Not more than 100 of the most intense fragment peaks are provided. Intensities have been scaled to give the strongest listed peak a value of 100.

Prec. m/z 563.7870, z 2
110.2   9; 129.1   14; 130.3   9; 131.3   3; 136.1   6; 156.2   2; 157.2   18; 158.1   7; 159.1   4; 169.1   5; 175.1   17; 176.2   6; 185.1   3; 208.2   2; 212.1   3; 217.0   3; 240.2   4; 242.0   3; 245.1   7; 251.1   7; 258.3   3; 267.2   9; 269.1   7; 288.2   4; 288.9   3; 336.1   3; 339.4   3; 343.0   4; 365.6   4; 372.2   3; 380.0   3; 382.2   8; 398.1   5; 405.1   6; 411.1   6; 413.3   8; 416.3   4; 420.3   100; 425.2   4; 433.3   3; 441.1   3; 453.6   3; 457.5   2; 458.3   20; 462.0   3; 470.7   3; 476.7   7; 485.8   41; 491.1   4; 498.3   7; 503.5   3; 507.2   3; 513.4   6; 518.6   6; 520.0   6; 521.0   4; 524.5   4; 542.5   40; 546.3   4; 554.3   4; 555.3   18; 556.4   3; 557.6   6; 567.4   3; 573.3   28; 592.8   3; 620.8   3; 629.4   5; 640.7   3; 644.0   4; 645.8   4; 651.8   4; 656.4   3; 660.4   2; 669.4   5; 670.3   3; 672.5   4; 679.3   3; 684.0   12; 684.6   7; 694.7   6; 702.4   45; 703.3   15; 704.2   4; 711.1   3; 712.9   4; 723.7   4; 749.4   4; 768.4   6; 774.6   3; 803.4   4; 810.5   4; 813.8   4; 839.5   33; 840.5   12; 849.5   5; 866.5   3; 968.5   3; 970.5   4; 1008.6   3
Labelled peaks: 420.3: y7++ or b7++, 702.4: y6, 485.8: y8++, 839.5: y7, 573.3: y5, 458.3: y4, 157.2: b1, 175.1: y1, 703.3: y6 isotope, 129.1: a1, 840.5: y7 isotope, 110.2: Imm-H, 768.4: b6, 669.4: b5, 970.5: y8, 425.2: b3, 554.3: b4
Best hit: [+43.0058]-LMHEDVAIR
Confidence in the match: 0.90
Modifications: carbamylation on the N-terminus | Calculated mass: 1125.5601 Da | Bonds covered: 7 of 8 | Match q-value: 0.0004 | Protein: Small ribosomal subunit protein uS3 (rpsC, A0A1S1P4Z3) | Position in protein: 32-40 | Order not shown by the fragments: A7-I8

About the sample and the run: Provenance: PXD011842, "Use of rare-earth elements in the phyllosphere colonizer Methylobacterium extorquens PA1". The sample was sourced from Methylorubrum extorquens PA1. Digest: trypsin. The instrument in this experiment was Orbitrap Fusion; ions were fragmented by HCD. Fragment tolerance: 0.5 m/z.